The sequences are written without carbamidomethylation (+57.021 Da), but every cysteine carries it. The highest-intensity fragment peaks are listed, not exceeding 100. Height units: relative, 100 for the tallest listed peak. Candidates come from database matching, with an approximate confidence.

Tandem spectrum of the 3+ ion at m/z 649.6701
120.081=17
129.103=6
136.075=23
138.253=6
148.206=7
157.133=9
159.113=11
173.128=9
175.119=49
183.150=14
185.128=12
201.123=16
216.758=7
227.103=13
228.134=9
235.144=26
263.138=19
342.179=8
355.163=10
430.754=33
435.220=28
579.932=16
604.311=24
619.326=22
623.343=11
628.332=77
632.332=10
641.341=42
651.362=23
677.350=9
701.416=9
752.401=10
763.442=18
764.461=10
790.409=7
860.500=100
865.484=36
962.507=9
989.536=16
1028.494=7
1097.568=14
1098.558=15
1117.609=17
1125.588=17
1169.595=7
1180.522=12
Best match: YVVQNPEQEPLSQFLR - very likely
Mods: none
Chemical formula: C88H135N23O27
Theoretical neutral mass: 1945.9898 Da
Mass error: -0.7 ppm
Intensity explained: 41%
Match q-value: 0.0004
Taxon: Homo sapiens
Order not fixed by the main ion series: Y1-V2, V3-N5, P6-E7, L11-L15
Fragment annotation: y1 (175.119); y6 (763.442); y7 (860.500); y7++ (430.754); y8 (989.536); y9 (1117.609); b2 (263.138); b5 (604.311); a2 (235.144); internal VQN (342.179); internal PEQ (355.163); Imm-F (120.081); Imm-Y (136.075)

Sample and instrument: organism=Homo sapiens. This study profiled chronic hand eczema patients and ran a placebo-controlled trial of dupilumab over 16 weeks. Shotgun proteomics was done on lesional skin biopsies at baseline and week 16, and on serum from patients and healthy donors. Experimental condition: material: skin. Cleavage enzyme: trypsin. Measured on Orbitrap Exploris 480 (HCD).